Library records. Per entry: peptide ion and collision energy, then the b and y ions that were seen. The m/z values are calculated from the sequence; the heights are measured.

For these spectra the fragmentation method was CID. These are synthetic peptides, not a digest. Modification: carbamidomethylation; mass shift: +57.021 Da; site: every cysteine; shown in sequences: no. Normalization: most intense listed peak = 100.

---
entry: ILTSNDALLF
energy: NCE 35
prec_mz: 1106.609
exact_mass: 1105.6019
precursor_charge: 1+
ions:
- mz: 328.223
  intensity: 1
  assignment: "b3"
- mz: 392.254
  intensity: 1
  assignment: "y3"
- mz: 415.255
  intensity: 1
  assignment: "b4"
- mz: 463.292
  intensity: 1
  assignment: "y4"
- mz: 529.298
  intensity: 2
  assignment: "b5"
- mz: 578.318
  intensity: 1
  assignment: "y5"
- mz: 644.325
  intensity: 7
  assignment: "b6"
- mz: 692.361
  intensity: 8
  assignment: "y6"
- mz: 715.362
  intensity: 22
  assignment: "b7"
- mz: 779.393
  intensity: 3
  assignment: "y7"
- mz: 828.446
  intensity: 66
  assignment: "b8"
- mz: 880.441
  intensity: 8
  assignment: "y8"
- mz: 941.530
  intensity: 100
  assignment: "b9"
- mz: 993.525
  intensity: 1
  assignment: "y9"

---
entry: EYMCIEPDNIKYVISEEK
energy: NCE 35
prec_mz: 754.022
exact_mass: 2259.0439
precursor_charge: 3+
ions:
- mz: 276.155
  intensity: 1
  assignment: "y2"
- mz: 293.113
  intensity: 3
  assignment: "b2"
- mz: 303.161
  intensity: 1
  assignment: "y5^2"
- mz: 352.695
  intensity: 1
  assignment: "y6^2"
- mz: 405.198
  intensity: 1
  assignment: "y3"
- mz: 424.154
  intensity: 3
  assignment: "b3"
- mz: 434.227
  intensity: 1
  assignment: "y7^2"
- mz: 492.230
  intensity: 1
  assignment: "y4"
- mz: 498.274
  intensity: 3
  assignment: "y8^2"
- mz: 584.184
  intensity: 2
  assignment: "b4"
- mz: 605.314
  intensity: 3
  assignment: "y5"
- mz: 611.838
  intensity: 3
  assignment: "y10^2"
- mz: 669.351
  intensity: 4
  assignment: "y11^2"
- mz: 697.268
  intensity: 5
  assignment: "b5"
- mz: 697.310
  intensity: 5
  assignment: "b11^2"
- mz: 704.383
  intensity: 3
  assignment: "y6"
- mz: 717.877
  intensity: 100
  assignment: "y12^2"
- mz: 782.399
  intensity: 100
  assignment: "y13^2"
- mz: 826.311
  intensity: 3
  assignment: "b6"
- mz: 828.376
  intensity: 1
  assignment: "b13^2"
- mz: 838.941
  intensity: 61
  assignment: "y14^2"
- mz: 867.446
  intensity: 3
  assignment: "y7"
- mz: 918.956
  intensity: 48
  assignment: "y15^2"
- mz: 923.364
  intensity: 1
  assignment: "b7"
- mz: 992.955
  intensity: 1
  assignment: "b16^2"
- mz: 995.541
  intensity: 1
  assignment: "y8"
- mz: 1038.391
  intensity: 1
  assignment: "b8"
- mz: 1057.476
  intensity: 1
  assignment: "b17^2"
- mz: 1108.625
  intensity: 1
  assignment: "y9"
- mz: 1152.434
  intensity: 1
  assignment: "b9"
- mz: 1265.518
  intensity: 1
  assignment: "b10"
- mz: 1434.747
  intensity: 1
  assignment: "y12"

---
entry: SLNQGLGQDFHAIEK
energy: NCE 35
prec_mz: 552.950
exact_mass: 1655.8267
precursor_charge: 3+
ions:
- mz: 201.123
  intensity: 4
  assignment: "b2"
- mz: 276.155
  intensity: 1
  assignment: "y2"
- mz: 299.171
  intensity: 1
  assignment: "y5^2"
- mz: 315.166
  intensity: 1
  assignment: "b3"
- mz: 372.706
  intensity: 1
  assignment: "y6^2"
- mz: 389.239
  intensity: 1
  assignment: "y3"
- mz: 430.219
  intensity: 1
  assignment: "y7^2"
- mz: 443.225
  intensity: 2
  assignment: "b4"
- mz: 460.277
  intensity: 1
  assignment: "y4"
- mz: 494.248
  intensity: 1
  assignment: "y8^2"
- mz: 500.246
  intensity: 1
  assignment: "b5"
- mz: 522.759
  intensity: 8
  assignment: "y9^2"
- mz: 579.301
  intensity: 2
  assignment: "y10^2"
- mz: 597.336
  intensity: 1
  assignment: "y5"
- mz: 599.286
  intensity: 1
  assignment: "b11^2"
- mz: 613.330
  intensity: 1
  assignment: "b6"
- mz: 634.805
  intensity: 1
  assignment: "b12^2"
- mz: 670.352
  intensity: 1
  assignment: "b7"
- mz: 671.841
  intensity: 7
  assignment: "y12^2"
- mz: 691.347
  intensity: 1
  assignment: "b13^2"
- mz: 728.863
  intensity: 100
  assignment: "y13^2"
- mz: 744.404
  intensity: 1
  assignment: "y6"
- mz: 755.868
  intensity: 1
  assignment: "b14^2"
- mz: 785.405
  intensity: 1
  assignment: "y14^2"
- mz: 798.410
  intensity: 1
  assignment: "b8"
- mz: 859.431
  intensity: 1
  assignment: "y7"
- mz: 913.437
  intensity: 1
  assignment: "b9"
- mz: 987.489
  intensity: 1
  assignment: "y8"
- mz: 1044.511
  intensity: 1
  assignment: "y9"
- mz: 1157.595
  intensity: 1
  assignment: "y10"
- mz: 1197.565
  intensity: 1
  assignment: "b11"
- mz: 1214.616
  intensity: 1
  assignment: "y11"

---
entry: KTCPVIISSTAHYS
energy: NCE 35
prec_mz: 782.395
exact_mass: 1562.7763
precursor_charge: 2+
ions:
- mz: 230.150
  intensity: 1
  assignment: "b2"
- mz: 269.113
  intensity: 1
  assignment: "y2"
- mz: 376.664
  intensity: 1
  assignment: "y7^2"
- mz: 390.181
  intensity: 4
  assignment: "b3"
- mz: 406.172
  intensity: 8
  assignment: "y3"
- mz: 433.206
  intensity: 1
  assignment: "y8^2"
- mz: 450.255
  intensity: 1
  assignment: "b8^2"
- mz: 477.209
  intensity: 3
  assignment: "y4"
- mz: 487.233
  intensity: 1
  assignment: "b4"
- mz: 539.282
  intensity: 1
  assignment: "y10^2"
- mz: 544.294
  intensity: 1
  assignment: "b10^2"
- mz: 578.257
  intensity: 3
  assignment: "y5"
- mz: 579.813
  intensity: 1
  assignment: "b11^2"
- mz: 586.302
  intensity: 4
  assignment: "b5"
- mz: 587.809
  intensity: 2
  assignment: "y11^2"
- mz: 648.342
  intensity: 66
  assignment: "b12^2"
- mz: 665.289
  intensity: 7
  assignment: "y6"
- mz: 667.824
  intensity: 8
  assignment: "y12^2"
- mz: 699.386
  intensity: 14
  assignment: "b6"
- mz: 718.348
  intensity: 4
  assignment: "y13^2"
- mz: 729.874
  intensity: 100
  assignment: "b13^2"
- mz: 752.321
  intensity: 23
  assignment: "y7"
- mz: 812.470
  intensity: 15
  assignment: "b7"
- mz: 865.405
  intensity: 21
  assignment: "y8"
- mz: 899.502
  intensity: 4
  assignment: "b8"
- mz: 978.489
  intensity: 11
  assignment: "y9"
- mz: 986.534
  intensity: 2
  assignment: "b9"
- mz: 1077.557
  intensity: 1
  assignment: "y10"
- mz: 1087.582
  intensity: 5
  assignment: "b10"
- mz: 1158.619
  intensity: 32
  assignment: "b11"
- mz: 1174.610
  intensity: 22
  assignment: "y11"
- mz: 1295.678
  intensity: 4
  assignment: "b12"
- mz: 1334.641
  intensity: 6
  assignment: "y12"
- mz: 1435.689
  intensity: 10
  assignment: "y13"

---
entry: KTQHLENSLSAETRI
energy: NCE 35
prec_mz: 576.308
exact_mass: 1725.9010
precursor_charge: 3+
ions:
- mz: 195.129
  intensity: 1
  assignment: "y3^2"
- mz: 230.150
  intensity: 1
  assignment: "b2"
- mz: 248.137
  intensity: 1
  assignment: "b4^2"
- mz: 259.650
  intensity: 1
  assignment: "y4^2"
- mz: 288.203
  intensity: 2
  assignment: "y2"
- mz: 295.169
  intensity: 1
  assignment: "y5^2"
- mz: 304.679
  intensity: 1
  assignment: "b5^2"
- mz: 338.685
  intensity: 2
  assignment: "y6^2"
- mz: 358.208
  intensity: 1
  assignment: "b3"
- mz: 369.201
  intensity: 4
  assignment: "b6^2"
- mz: 389.251
  intensity: 15
  assignment: "y3"
- mz: 395.227
  intensity: 2
  assignment: "y7^2"
- mz: 426.222
  intensity: 6
  assignment: "b7^2"
- mz: 438.743
  intensity: 1
  assignment: "y8^2"
- mz: 469.738
  intensity: 21
  assignment: "b8^2"
- mz: 495.267
  intensity: 8
  assignment: "b4"
- mz: 518.293
  intensity: 26
  assignment: "y4"
- mz: 526.280
  intensity: 61
  assignment: "b9^2"
- mz: 569.796
  intensity: 1
  assignment: "b10^2"
- mz: 589.330
  intensity: 26
  assignment: "y5"
- mz: 605.315
  intensity: 13
  assignment: "b11^2"
- mz: 608.352
  intensity: 4
  assignment: "b5"
- mz: 616.828
  intensity: 1
  assignment: "y11^2"
- mz: 669.836
  intensity: 14
  assignment: "b12^2"
- mz: 676.362
  intensity: 100
  assignment: "y6"
- mz: 685.357
  intensity: 5
  assignment: "y12^2"
- mz: 720.360
  intensity: 3
  assignment: "b13^2"
- mz: 737.394
  intensity: 5
  assignment: "b6"
- mz: 749.386
  intensity: 1
  assignment: "y13^2"
- mz: 789.446
  intensity: 11
  assignment: "y7"
- mz: 798.410
  intensity: 6
  assignment: "b14^2"
- mz: 799.910
  intensity: 7
  assignment: "y14^2"
- mz: 851.437
  intensity: 2
  assignment: "b7"
- mz: 876.479
  intensity: 4
  assignment: "y8"
- mz: 938.469
  intensity: 3
  assignment: "b8"
- mz: 990.521
  intensity: 3
  assignment: "y9"
- mz: 1051.553
  intensity: 3
  assignment: "b9"
- mz: 1119.564
  intensity: 1
  assignment: "y10"
- mz: 1138.585
  intensity: 1
  assignment: "b10"
- mz: 1209.622
  intensity: 1
  assignment: "b11"
- mz: 1232.648
  intensity: 1
  assignment: "y11"
- mz: 1369.707
  intensity: 1
  assignment: "y12"

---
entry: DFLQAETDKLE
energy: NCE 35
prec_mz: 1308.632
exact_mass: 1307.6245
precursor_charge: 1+
ions:
- mz: 376.187
  intensity: 1
  assignment: "b3"
- mz: 389.239
  intensity: 2
  assignment: "y3"
- mz: 504.245
  intensity: 4
  assignment: "b4"
- mz: 504.266
  intensity: 4
  assignment: "y4"
- mz: 575.282
  intensity: 7
  assignment: "b5"
- mz: 605.314
  intensity: 7
  assignment: "y5"
- mz: 704.325
  intensity: 12
  assignment: "b6"
- mz: 734.357
  intensity: 5
  assignment: "y6"
- mz: 805.373
  intensity: 16
  assignment: "b7"
- mz: 805.394
  intensity: 16
  assignment: "y7"
- mz: 920.400
  intensity: 12
  assignment: "b8"
- mz: 933.452
  intensity: 4
  assignment: "y8"
- mz: 1046.536
  intensity: 10
  assignment: "y9"
- mz: 1048.495
  intensity: 10
  assignment: "b9"
- mz: 1161.579
  intensity: 100
  assignment: "b10"
- mz: 1193.605
  intensity: 20
  assignment: "y10"

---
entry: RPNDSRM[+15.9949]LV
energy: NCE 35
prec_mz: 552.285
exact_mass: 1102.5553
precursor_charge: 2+
ions:
- mz: 231.170
  intensity: 1
  assignment: "y2"
- mz: 242.119
  intensity: 1
  assignment: "b4^2"
- mz: 254.161
  intensity: 3
  assignment: "b2"
- mz: 311.173
  intensity: 1
  assignment: "y5^2"
- mz: 363.686
  intensity: 6
  assignment: "b6^2"
- mz: 368.204
  intensity: 1
  assignment: "b3"
- mz: 378.206
  intensity: 1
  assignment: "y3"
- mz: 425.708
  intensity: 1
  assignment: "y7^2"
- mz: 437.203
  intensity: 6
  assignment: "b7^2"
- mz: 474.234
  intensity: 2
  assignment: "y8^2"
- mz: 483.231
  intensity: 100
  assignment: "b4"
- mz: 493.745
  intensity: 10
  assignment: "b8^2"
- mz: 534.307
  intensity: 11
  assignment: "y4"
- mz: 570.263
  intensity: 1
  assignment: "b5"
- mz: 621.339
  intensity: 64
  assignment: "y5"
- mz: 726.364
  intensity: 3
  assignment: "b6"
- mz: 736.366
  intensity: 1
  assignment: "y6"
- mz: 850.409
  intensity: 1
  assignment: "y7"
- mz: 873.400
  intensity: 1
  assignment: "b7"
- mz: 947.461
  intensity: 5
  assignment: "y8"
- mz: 986.484
  intensity: 1
  assignment: "b8"

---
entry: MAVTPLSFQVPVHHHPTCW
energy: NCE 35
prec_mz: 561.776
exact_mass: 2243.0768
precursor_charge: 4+
ions:
- mz: 203.085
  intensity: 8
  assignment: "b2"
- mz: 205.097
  intensity: 4
  assignment: "y1"
- mz: 302.153
  intensity: 5
  assignment: "b3"
- mz: 325.473
  intensity: 1
  assignment: "y7^3"
- mz: 350.647
  intensity: 10
  assignment: "y5^2"
- mz: 358.496
  intensity: 4
  assignment: "y8^3"
- mz: 365.128
  intensity: 3
  assignment: "y2"
- mz: 403.201
  intensity: 13
  assignment: "b4"
- mz: 419.177
  intensity: 3
  assignment: "y6^2"
- mz: 423.870
  intensity: 5
  assignment: "y10^3"
- mz: 466.175
  intensity: 5
  assignment: "y3"
- mz: 466.556
  intensity: 5
  assignment: "y11^3"
- mz: 500.254
  intensity: 21
  assignment: "b5"
- mz: 515.579
  intensity: 43
  assignment: "y12^3"
- mz: 515.606
  intensity: 43
  assignment: "b14^3"
- mz: 537.240
  intensity: 21
  assignment: "y8^2"
- mz: 544.589
  intensity: 72
  assignment: "y13^3"
- mz: 582.284
  intensity: 1
  assignment: "y14^3"
- mz: 585.767
  intensity: 17
  assignment: "y9^2"
- mz: 593.643
  intensity: 2
  assignment: "b16^3"
- mz: 613.338
  intensity: 18
  assignment: "b6"
- mz: 614.635
  intensity: 27
  assignment: "y15^3"
- mz: 635.301
  intensity: 19
  assignment: "y10^2"
- mz: 648.318
  intensity: 14
  assignment: "y16^3"
- mz: 680.670
  intensity: 10
  assignment: "b18^3"
- mz: 681.340
  intensity: 23
  assignment: "y17^3"
- mz: 699.330
  intensity: 83
  assignment: "y11^2"
- mz: 700.287
  intensity: 36
  assignment: "y5"
- mz: 700.370
  intensity: 36
  assignment: "b7"
- mz: 704.376
  intensity: 13
  assignment: "b13^2"
- mz: 772.864
  intensity: 42
  assignment: "y12^2"
- mz: 772.906
  intensity: 42
  assignment: "b14^2"
- mz: 816.380
  intensity: 100
  assignment: "y13^2"
- mz: 837.346
  intensity: 1
  assignment: "y6"
- mz: 841.435
  intensity: 1
  assignment: "b15^2"
- mz: 847.438
  intensity: 3
  assignment: "b8"
- mz: 872.922
  intensity: 3
  assignment: "y14^2"
- mz: 889.962
  intensity: 1
  assignment: "b16^2"
- mz: 921.449
  intensity: 13
  assignment: "y15^2"
- mz: 940.485
  intensity: 1
  assignment: "b17^2"
- mz: 971.973
  intensity: 3
  assignment: "y16^2"
- mz: 975.497
  intensity: 5
  assignment: "b9"
- mz: 1057.025
  intensity: 1
  assignment: "y18^2"
- mz: 1073.473
  intensity: 1
  assignment: "y8"
- mz: 1170.526
  intensity: 1
  assignment: "y9"

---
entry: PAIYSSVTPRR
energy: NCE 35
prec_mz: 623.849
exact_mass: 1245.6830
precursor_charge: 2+
ions:
- mz: 169.097
  intensity: 1
  assignment: "b2"
- mz: 175.119
  intensity: 4
  assignment: "y1"
- mz: 282.181
  intensity: 69
  assignment: "b3"
- mz: 331.220
  intensity: 4
  assignment: "y2"
- mz: 358.214
  intensity: 7
  assignment: "y6^2"
- mz: 401.730
  intensity: 7
  assignment: "y7^2"
- mz: 428.273
  intensity: 47
  assignment: "y3"
- mz: 445.245
  intensity: 30
  assignment: "b4"
- mz: 483.262
  intensity: 39
  assignment: "y8^2"
- mz: 529.320
  intensity: 49
  assignment: "y4"
- mz: 532.277
  intensity: 26
  assignment: "b5"
- mz: 536.793
  intensity: 11
  assignment: "b10^2"
- mz: 539.804
  intensity: 81
  assignment: "y9^2"
- mz: 575.322
  intensity: 47
  assignment: "y10^2"
- mz: 619.309
  intensity: 3
  assignment: "b6"
- mz: 628.389
  intensity: 20
  assignment: "y5"
- mz: 715.421
  intensity: 44
  assignment: "y6"
- mz: 718.377
  intensity: 13
  assignment: "b7"
- mz: 802.453
  intensity: 69
  assignment: "y7"
- mz: 819.425
  intensity: 17
  assignment: "b8"
- mz: 916.477
  intensity: 5
  assignment: "b9"
- mz: 965.516
  intensity: 40
  assignment: "y8"
- mz: 1072.579
  intensity: 100
  assignment: "b10"
- mz: 1078.600
  intensity: 12
  assignment: "y9"
- mz: 1149.637
  intensity: 5
  assignment: "y10"

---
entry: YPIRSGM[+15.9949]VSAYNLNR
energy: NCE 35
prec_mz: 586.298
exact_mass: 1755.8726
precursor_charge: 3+
ions:
- mz: 175.119
  intensity: 2
  assignment: "y1"
- mz: 261.123
  intensity: 10
  assignment: "b2"
- mz: 265.658
  intensity: 1
  assignment: "b4^2"
- mz: 289.162
  intensity: 11
  assignment: "y2"
- mz: 309.174
  intensity: 1
  assignment: "b5^2"
- mz: 337.685
  intensity: 2
  assignment: "b6^2"
- mz: 340.180
  intensity: 12
  assignment: "y5^2"
- mz: 374.207
  intensity: 5
  assignment: "b3"
- mz: 375.698
  intensity: 7
  assignment: "y6^2"
- mz: 402.246
  intensity: 17
  assignment: "y3"
- mz: 411.202
  intensity: 20
  assignment: "b7^2"
- mz: 419.214
  intensity: 8
  assignment: "y7^2"
- mz: 460.737
  intensity: 31
  assignment: "b8^2"
- mz: 468.749
  intensity: 7
  assignment: "y8^2"
- mz: 504.253
  intensity: 47
  assignment: "b9^2"
- mz: 516.289
  intensity: 54
  assignment: "y4"
- mz: 530.309
  intensity: 34
  assignment: "b4"
- mz: 539.771
  intensity: 35
  assignment: "b10^2"
- mz: 542.266
  intensity: 15
  assignment: "y9^2"
- mz: 570.777
  intensity: 57
  assignment: "y10^2"
- mz: 614.293
  intensity: 4
  assignment: "y11^2"
- mz: 617.341
  intensity: 8
  assignment: "b5"
- mz: 621.303
  intensity: 17
  assignment: "b11^2"
- mz: 674.362
  intensity: 11
  assignment: "b6"
- mz: 678.324
  intensity: 33
  assignment: "b12^2"
- mz: 679.352
  intensity: 100
  assignment: "y5"
- mz: 692.344
  intensity: 24
  assignment: "y12^2"
- mz: 734.866
  intensity: 16
  assignment: "b13^2"
- mz: 748.886
  intensity: 48
  assignment: "y13^2"
- mz: 750.389
  intensity: 72
  assignment: "y6"
- mz: 797.412
  intensity: 62
  assignment: "y14^2"
- mz: 821.397
  intensity: 31
  assignment: "b7"
- mz: 837.421
  intensity: 46
  assignment: "y7"
- mz: 920.466
  intensity: 14
  assignment: "b8"
- mz: 936.490
  intensity: 5
  assignment: "y8"
- mz: 1007.498
  intensity: 5
  assignment: "b9"
- mz: 1078.535
  intensity: 11
  assignment: "b10"
- mz: 1083.525
  intensity: 1
  assignment: "y9"
- mz: 1140.547
  intensity: 1
  assignment: "y10"
- mz: 1227.579
  intensity: 1
  assignment: "y11"
- mz: 1241.598
  intensity: 1
  assignment: "b11"

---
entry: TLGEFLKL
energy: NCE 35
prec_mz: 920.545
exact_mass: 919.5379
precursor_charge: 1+
ions:
- mz: 260.197
  intensity: 6
  assignment: "y2"
- mz: 272.160
  intensity: 3
  assignment: "b3"
- mz: 373.281
  intensity: 22
  assignment: "y3"
- mz: 401.203
  intensity: 16
  assignment: "b4"
- mz: 520.349
  intensity: 51
  assignment: "y4"
- mz: 548.271
  intensity: 49
  assignment: "b5"
- mz: 649.392
  intensity: 7
  assignment: "y5"
- mz: 661.356
  intensity: 98
  assignment: "b6"
- mz: 706.413
  intensity: 71
  assignment: "y6"
- mz: 789.451
  intensity: 100
  assignment: "b7"
- mz: 819.497
  intensity: 5
  assignment: "y7"

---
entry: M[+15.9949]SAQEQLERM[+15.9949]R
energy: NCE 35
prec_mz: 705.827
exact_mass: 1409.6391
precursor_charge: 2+
ions:
- mz: 235.075
  intensity: 8
  assignment: "b2"
- mz: 306.112
  intensity: 5
  assignment: "b3"
- mz: 322.154
  intensity: 37
  assignment: "y2"
- mz: 424.724
  intensity: 34
  assignment: "y6^2"
- mz: 434.170
  intensity: 9
  assignment: "b4"
- mz: 478.255
  intensity: 100
  assignment: "y3"
- mz: 489.245
  intensity: 5
  assignment: "y7^2"
- mz: 545.253
  intensity: 12
  assignment: "b9^2"
- mz: 553.275
  intensity: 6
  assignment: "y8^2"
- mz: 563.213
  intensity: 28
  assignment: "b5"
- mz: 588.793
  intensity: 46
  assignment: "y9^2"
- mz: 607.298
  intensity: 19
  assignment: "y4"
- mz: 618.771
  intensity: 35
  assignment: "b10^2"
- mz: 632.309
  intensity: 43
  assignment: "y10^2"
- mz: 691.272
  intensity: 10
  assignment: "b6"
- mz: 720.382
  intensity: 11
  assignment: "y5"
- mz: 804.356
  intensity: 13
  assignment: "b7"
- mz: 848.441
  intensity: 45
  assignment: "y6"
- mz: 933.398
  intensity: 46
  assignment: "b8"
- mz: 977.483
  intensity: 2
  assignment: "y7"
- mz: 1089.499
  intensity: 40
  assignment: "b9"
- mz: 1105.542
  intensity: 3
  assignment: "y8"
- mz: 1236.535
  intensity: 37
  assignment: "b10"
- mz: 1263.611
  intensity: 29
  assignment: "y10"